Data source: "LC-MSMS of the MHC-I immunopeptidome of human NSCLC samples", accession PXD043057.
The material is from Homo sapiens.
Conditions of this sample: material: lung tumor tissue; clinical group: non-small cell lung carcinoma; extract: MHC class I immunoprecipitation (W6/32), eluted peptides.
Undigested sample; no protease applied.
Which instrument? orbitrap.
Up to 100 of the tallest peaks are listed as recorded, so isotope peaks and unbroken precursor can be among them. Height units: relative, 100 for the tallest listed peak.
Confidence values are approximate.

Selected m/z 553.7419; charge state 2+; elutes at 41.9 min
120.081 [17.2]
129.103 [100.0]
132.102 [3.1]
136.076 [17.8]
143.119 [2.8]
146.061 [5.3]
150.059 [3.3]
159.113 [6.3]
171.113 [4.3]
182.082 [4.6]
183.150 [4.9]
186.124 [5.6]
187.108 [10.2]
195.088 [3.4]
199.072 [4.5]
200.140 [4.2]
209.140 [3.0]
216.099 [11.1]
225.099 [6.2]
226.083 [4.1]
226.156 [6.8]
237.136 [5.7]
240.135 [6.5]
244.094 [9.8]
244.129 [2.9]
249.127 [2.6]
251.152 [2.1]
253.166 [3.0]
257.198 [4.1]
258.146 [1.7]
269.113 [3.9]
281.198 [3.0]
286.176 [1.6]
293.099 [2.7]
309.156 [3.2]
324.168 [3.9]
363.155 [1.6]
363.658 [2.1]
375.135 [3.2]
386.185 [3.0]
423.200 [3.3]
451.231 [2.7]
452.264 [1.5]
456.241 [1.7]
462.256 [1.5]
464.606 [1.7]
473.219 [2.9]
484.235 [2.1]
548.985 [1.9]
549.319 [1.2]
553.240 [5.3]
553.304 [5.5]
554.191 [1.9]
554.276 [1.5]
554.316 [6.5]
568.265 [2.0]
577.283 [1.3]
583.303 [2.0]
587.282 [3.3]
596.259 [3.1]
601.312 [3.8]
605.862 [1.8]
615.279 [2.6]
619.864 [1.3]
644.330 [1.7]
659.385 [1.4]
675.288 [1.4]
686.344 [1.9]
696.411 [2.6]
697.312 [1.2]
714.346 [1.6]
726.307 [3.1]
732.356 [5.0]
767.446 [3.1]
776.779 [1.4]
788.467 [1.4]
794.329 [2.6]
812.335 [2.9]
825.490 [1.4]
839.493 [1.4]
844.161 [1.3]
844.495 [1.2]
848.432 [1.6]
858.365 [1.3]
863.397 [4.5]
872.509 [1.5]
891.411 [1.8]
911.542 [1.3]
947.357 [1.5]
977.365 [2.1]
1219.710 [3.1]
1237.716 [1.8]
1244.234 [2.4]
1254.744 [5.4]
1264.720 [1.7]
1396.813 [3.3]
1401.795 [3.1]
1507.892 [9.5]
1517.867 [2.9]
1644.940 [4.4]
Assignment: NEMMKSHVM 0.90
Elemental formula: C44H75N13O14S3; Monoisotopic mass: 1105.4719 Da; Precursor mass error: -2.4 ppm; Explained intensity: 14%; Backbone bonds with an ion: 7 of 8; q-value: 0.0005; Protein match: DNA-binding protein Ikaros (IKZF1, Q13422); Location: 303-311; Protein's organism: Homo sapiens; Order not shown by the fragments: N1-E2
Fragment matches: y1 (150.06); a2 (216.10); b2-18 (226.08); b2 (244.09); y2 (249.13); b3 (375.14); y3 (386.19); y7-18^2 (423.20); y4 (473.22); y5-18 (583.30); y5 (601.31); y6-18 (714.35); y6 (732.36); b7 (858.37); y7 (863.40)